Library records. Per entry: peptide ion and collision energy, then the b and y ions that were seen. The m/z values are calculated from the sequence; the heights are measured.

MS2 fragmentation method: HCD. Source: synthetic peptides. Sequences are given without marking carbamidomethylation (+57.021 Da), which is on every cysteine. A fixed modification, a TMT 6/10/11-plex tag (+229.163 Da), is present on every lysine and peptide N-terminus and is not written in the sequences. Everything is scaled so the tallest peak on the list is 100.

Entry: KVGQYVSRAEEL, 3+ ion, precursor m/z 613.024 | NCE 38
{132.102, 23} "y1+"
{294.218, 64} "b1++"
{343.752, 26} "b2++"
{372.263, 33} "b3++"
{436.292, 78} "b4++"
{517.824, 100} "b5++"
{567.358, 76} "b6++"
{587.428, 15} "b1+"
{610.874, 38} "b7++"
{704.357, 27} "y6+"
{743.518, 9} "b3+"
{788.964, 11} "b10++"
{803.426, 30} "y7+"
{871.577, 10} "b4+"
{966.489, 38} "y8+"
{1094.548, 8} "y9+"
{1151.569, 36} "y10+"
{1250.638, 20} "y11+"

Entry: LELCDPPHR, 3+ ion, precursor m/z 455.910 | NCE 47
{175.119, 48} "y1+"
{205.119, 6} "y3++"
{253.645, 4} "y4++"
{312.178, 14} "y2+"
{343.254, 46} "b1+"
{409.231, 46} "y3+"
{472.297, 100} "b2+"
{506.283, 39} "y4+"
{585.381, 11} "b3+"
{745.412, 1} "b4+"
{860.439, 2} "b5+"

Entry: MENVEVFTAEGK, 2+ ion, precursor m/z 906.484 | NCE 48
{361.211, 74} "b1+"
{376.276, 18} "y1+"
{433.297, 39} "y2+"
{490.253, 81} "b2+"
{562.340, 11} "y3+"
{604.296, 100} "b3+"
{633.377, 11} "y4+"
{703.365, 33} "b4+"
{734.425, 7} "y5+"
{832.407, 51} "b5+"
{881.493, 4} "y6+"
{931.476, 10} "b6+"
{980.561, 1} "y7+"
{1078.544, 2} "b7+"

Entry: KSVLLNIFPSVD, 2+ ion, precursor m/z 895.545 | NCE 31
{233.113, 6} "y2+"
{320.145, 3} "y3+"
{417.198, 47} "y4+"
{557.373, 67} "b6++"
{564.266, 14} "y5+"
{587.428, 2} "b1+"
{613.915, 100} "b7++"
{674.460, 1} "b2+"
{687.450, 80} "b8++"
{735.976, 1} "b9++"
{773.529, 3} "b3+"
{779.492, 8} "b10++"
{829.026, 2} "b11++"
{886.613, 5} "b4+"
{999.697, 6} "b5+"
{1113.740, 13} "b6+"
{1226.824, 17} "b7+"
{1373.892, 23} "b8+"

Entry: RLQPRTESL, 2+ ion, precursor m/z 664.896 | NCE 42
{132.102, 29} "y1+"
{219.134, 57} "y2+"
{362.737, 10} "b4++"
{386.271, 81} "b1+"
{440.788, 57} "b5++"
{449.224, 14} "y4+"
{491.311, 10} "b6++"
{499.355, 33} "b2+"
{555.833, 100} "b7++"
{599.349, 76} "b8++"
{605.325, 5} "y5+"
{627.414, 57} "b3+"
{702.378, 67} "y6+"
{724.467, 19} "b4+"
{830.437, 52} "y7+"
{943.521, 81} "y8+"

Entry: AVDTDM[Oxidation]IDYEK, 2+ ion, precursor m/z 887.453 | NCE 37
{301.207, 71} "b1+"
{376.276, 65} "y1+"
{400.276, 39} "b2+"
{505.318, 24} "y2+"
{515.303, 100} "b3+"
{616.350, 11} "b4+"
{668.382, 89} "y3+"
{731.377, 85} "b5+"
{783.409, 31} "y4+"
{878.413, 8} "b6+"
{896.493, 13} "y5+"
{1043.528, 15} "y6+"
{1106.524, 5} "b8+"
{1259.603, 2} "y8+"

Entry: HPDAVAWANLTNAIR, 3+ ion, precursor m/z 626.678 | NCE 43
{175.119, 22} "y1+"
{184.118, 1} "b1++"
{288.203, 4} "y2+"
{290.158, 100} "b3++"
{325.677, 76} "b4++"
{359.240, 5} "y3+"
{367.229, 79} "b1+"
{375.211, 16} "b5++"
{410.729, 6} "b6++"
{473.283, 8} "y4+"
{503.769, 2} "b7++"
{539.288, 3} "b8++"
{574.331, 18} "y5+"
{579.309, 29} "b3+"
{650.346, 31} "b4+"
{687.415, 8} "y6+"
{749.414, 15} "b5+"
{801.458, 18} "y7+"
{820.451, 18} "b6+"
{872.495, 17} "y8+"
{1058.574, 7} "y9+"
{1129.611, 4} "y10+"

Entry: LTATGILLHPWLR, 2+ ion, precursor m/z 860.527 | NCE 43
{175.119, 50} "y1+"
{288.203, 13} "y2+"
{343.254, 100} "b1+"
{444.302, 41} "b2+"
{515.339, 31} "b3+"
{571.335, 55} "y4+"
{616.387, 13} "b4+"
{673.408, 56} "b5+"
{786.492, 78} "b6+"
{821.478, 9} "y6+"
{899.576, 67} "b7+"
{934.562, 10} "y7+"
{1012.660, 31} "b8+"
{1104.668, 19} "y9+"
{1149.719, 10} "b9+"
{1205.715, 10} "y10+"
{1276.752, 20} "y11+"
{1377.800, 29} "y12+"

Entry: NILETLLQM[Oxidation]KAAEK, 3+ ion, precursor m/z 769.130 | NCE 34
{344.213, 100} "b1+"
{376.276, 100} "y1+"
{457.297, 100} "b2+"
{502.829, 38} "y5++"
{505.318, 38} "y2+"
{570.381, 38} "b3+"
{576.355, 62} "y3+"
{640.376, 25} "y7++"
{647.393, 50} "y4+"
{696.918, 25} "y8++"
{699.424, 50} "b4+"
{800.472, 25} "b5+"
{803.984, 25} "y10++"
{829.999, 25} "b10++"
{868.505, 25} "y11++"
{913.556, 25} "b6+"
{925.047, 25} "y12++"
{981.589, 12} "y13++"
{1026.640, 25} "b7+"

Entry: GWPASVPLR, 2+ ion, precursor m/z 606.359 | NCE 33
{175.119, 100} "y1+"
{287.192, 62} "b1+"
{370.227, 3} "y7++"
{385.256, 28} "y3+"
{473.271, 79} "b2+"
{484.324, 3} "y4+"
{571.356, 7} "y5+"
{641.361, 10} "b4+"
{642.393, 7} "y6+"
{728.393, 31} "b5+"
{739.446, 59} "y7+"
{827.461, 28} "b6+"
{925.525, 7} "y8+"
{1037.598, 7} "b8+"

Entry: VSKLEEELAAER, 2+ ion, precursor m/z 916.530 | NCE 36
{175.119, 100} "y1+"
{329.239, 24} "b1+"
{559.320, 63} "y5+"
{637.374, 62} "b7++"
{688.362, 23} "y6+"
{693.916, 74} "b8++"
{729.434, 82} "b9++"
{752.414, 41} "y11++"
{764.953, 36} "b10++"
{773.529, 18} "b3+"
{817.405, 14} "y7+"
{829.474, 18} "b11++"
{1015.655, 39} "b5+"
{1059.532, 21} "y9+"
{1144.698, 20} "b6+"
{1273.740, 23} "b7+"
{1503.822, 52} "y11+"
{1657.941, 46} "b11+"

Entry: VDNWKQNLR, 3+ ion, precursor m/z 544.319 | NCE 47
{175.119, 92} "y1+"
{288.203, 16} "y2+"
{329.239, 31} "b1+"
{402.246, 10} "y3+"
{444.266, 100} "b2+"
{530.305, 29} "y4+"
{537.325, 10} "y6++"
{551.326, 7} "b5++"
{558.308, 54} "b3+"
{594.346, 2} "y7++"
{744.388, 16} "b4+"
{887.562, 2} "y5+"

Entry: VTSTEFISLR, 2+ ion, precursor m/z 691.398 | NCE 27
{175.119, 59} "y1+"
{288.203, 5} "y2+"
{329.239, 75} "b1+"
{375.235, 9} "y3+"
{430.286, 20} "b2+"
{488.319, 3} "y4+"
{517.318, 8} "b3+"
{618.366, 13} "b4+"
{635.388, 49} "y5+"
{747.409, 76} "b5+"
{764.430, 7} "y6+"
{865.478, 9} "y7+"
{894.477, 53} "b6+"
{952.510, 24} "y8+"
{1007.561, 47} "b7+"
{1053.557, 100} "y9+"
{1094.593, 29} "b8+"
{1207.677, 15} "b9+"

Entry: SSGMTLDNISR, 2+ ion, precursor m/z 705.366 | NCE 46
{175.119, 100} "y1+"
{262.151, 26} "y2+"
{317.202, 33} "b1+"
{375.235, 12} "y3+"
{404.234, 20} "b2+"
{461.256, 69} "b3+"
{489.278, 100} "y4+"
{592.296, 74} "b4+"
{604.305, 9} "y5+"
{693.344, 69} "b5+"
{717.389, 5} "y6+"
{806.428, 7} "b6+"
{818.437, 6} "y7+"
{921.455, 48} "b7+"
{1006.499, 2} "y9+"
{1035.498, 12} "b8+"
{1093.531, 4} "y10+"